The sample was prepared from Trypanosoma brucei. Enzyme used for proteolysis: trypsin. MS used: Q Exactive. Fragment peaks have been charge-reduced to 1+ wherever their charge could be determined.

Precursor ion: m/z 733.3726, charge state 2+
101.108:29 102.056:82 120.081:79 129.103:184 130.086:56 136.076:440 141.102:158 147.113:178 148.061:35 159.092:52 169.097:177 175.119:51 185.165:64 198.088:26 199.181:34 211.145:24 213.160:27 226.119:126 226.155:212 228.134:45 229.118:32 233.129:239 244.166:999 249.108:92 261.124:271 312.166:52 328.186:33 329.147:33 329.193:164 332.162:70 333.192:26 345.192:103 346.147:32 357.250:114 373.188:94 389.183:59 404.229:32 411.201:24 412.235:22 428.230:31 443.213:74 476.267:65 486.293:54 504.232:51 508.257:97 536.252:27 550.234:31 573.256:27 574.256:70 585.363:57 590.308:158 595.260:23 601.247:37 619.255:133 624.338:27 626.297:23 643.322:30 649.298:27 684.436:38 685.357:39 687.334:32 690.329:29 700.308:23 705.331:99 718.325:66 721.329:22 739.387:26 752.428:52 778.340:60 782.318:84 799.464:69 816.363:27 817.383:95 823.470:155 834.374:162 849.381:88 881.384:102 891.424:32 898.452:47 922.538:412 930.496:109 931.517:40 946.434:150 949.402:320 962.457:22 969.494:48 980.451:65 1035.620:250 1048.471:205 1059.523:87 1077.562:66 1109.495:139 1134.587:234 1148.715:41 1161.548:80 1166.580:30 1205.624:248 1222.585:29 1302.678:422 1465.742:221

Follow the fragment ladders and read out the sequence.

The precursor at m/z 733.3726, charge 2+, has a neutral mass of 1464.731 Da.

y series from the C-terminal end, starting value H2O + H+ (19.018):
y1 147.113: +128.095 = K
y2 244.166: +97.053 = P
y3 357.250: +113.084 = L/I
y4 486.293: +129.043 = E
y5 585.363: +99.070 = V
y6 684.436: +99.073 = V
y7 799.464: +115.028 = D
y8 930.496: +131.032 = M
y9 1077.562: +147.066 = F
y10 1134.587: +57.025 = G
y11 1205.624: +71.037 = A
y12 1302.678: +97.054 = P
Last y ion to MH+: 163.06 = Y

b-ion series, N-terminus onward, starting at 1.007 (a proton):
b2 261.124: +260.117 = tentatively L/I + M(+15.99), or P + Y, order unknown
b3 332.162: +71.038 = A
b4 389.183: +57.021 = G
b5 536.252: +147.069 = F
b7 782.318: +246.066 = tentatively D + M, order unknown
b8 881.384: +99.066 = V
b9 980.451: +99.067 = V
b10 1109.495: +129.044 = E
b11 1222.585: +113.090 = L/I
MH+ - H2O - last b ion: 225.14 = tentatively K + P, order unknown

Sequence matched: YPAGFMDVVEIPK (theoretical mass 1464.732 Da). Caveat: nothing in these steps tells L from I.

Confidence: 99%
Annotated peaks:
- y2, 244.17
- imm Y, 136.08
- y12, 1302.68
- b2, 261.12
- y11, 1205.62
- a2, 233.13
- y10, 1134.59
- precursor, 1465.74
- y2-H2O, 226.16
- y1-H2O, 129.10
- y1, 147.11
- int. PA, 169.10
- int. PA-CO, 141.10
- b10, 1109.50
- int. PAGFMD, 619.26
- int. PAG, 226.12
- y3, 357.25
- y8, 930.50
- b8, 881.38
- a5, 508.26
- int. PAGF, 373.19
- b7, 782.32
- imm E, 102.06
- imm F, 120.08
- int. DVVE, 443.21
- b3, 332.16
- y7, 799.46
- y9, 1077.56
- b9, 980.45
- b4, 389.18
- y5, 585.36
- y1-NH3, 130.09
- y4, 486.29
- int. PAGFM, 504.23
- y6, 684.44
- int. VVE, 328.19
- int. VE, 229.12
- y12-NH3 2+, 643.32
- imm K, 101.11
- b11, 1222.59
- b5, 536.25
- int. IP, 211.15
- b9-H2O, 962.46